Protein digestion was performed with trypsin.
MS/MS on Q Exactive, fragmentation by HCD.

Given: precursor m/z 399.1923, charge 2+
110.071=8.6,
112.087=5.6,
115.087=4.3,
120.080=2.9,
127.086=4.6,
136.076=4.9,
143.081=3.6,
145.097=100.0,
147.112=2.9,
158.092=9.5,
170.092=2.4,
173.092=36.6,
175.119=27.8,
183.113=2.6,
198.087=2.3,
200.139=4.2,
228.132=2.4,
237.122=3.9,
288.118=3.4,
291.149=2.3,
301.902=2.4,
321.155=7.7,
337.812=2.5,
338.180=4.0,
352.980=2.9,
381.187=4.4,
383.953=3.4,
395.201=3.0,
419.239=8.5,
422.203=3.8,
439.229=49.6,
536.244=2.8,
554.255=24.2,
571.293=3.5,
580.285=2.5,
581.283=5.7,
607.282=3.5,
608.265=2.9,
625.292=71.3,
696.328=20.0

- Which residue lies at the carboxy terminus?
  It is arginine (R).

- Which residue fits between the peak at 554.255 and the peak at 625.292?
  The peaks are 71.037 apart, matching alanine (A) with residue mass 71.037.

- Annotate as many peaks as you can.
  175.119 is y1+ +R, 338.180 is y2+ +Y, 439.229 is y3+ +T, 554.255 is y4+ +D, 625.292 is y5+ +A, 696.328 is y6+ +A, 173.092 is b2+ +TA, 158.092 is y1-NH3+, 321.155 is y2-NH3+, 422.203 is y3-NH3+, 536.244 is y4-H2O+, 607.282 is y5-H2O+, 608.265 is y5-NH3+, 145.097 is a2+, 115.087 is internal AA-CO, 143.081 is internal AA, 288.118 is internal ADT, 112.087 is imm R-NH3, 136.076 is imm Y

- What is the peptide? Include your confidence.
  TAADTYR
P(correct): 99%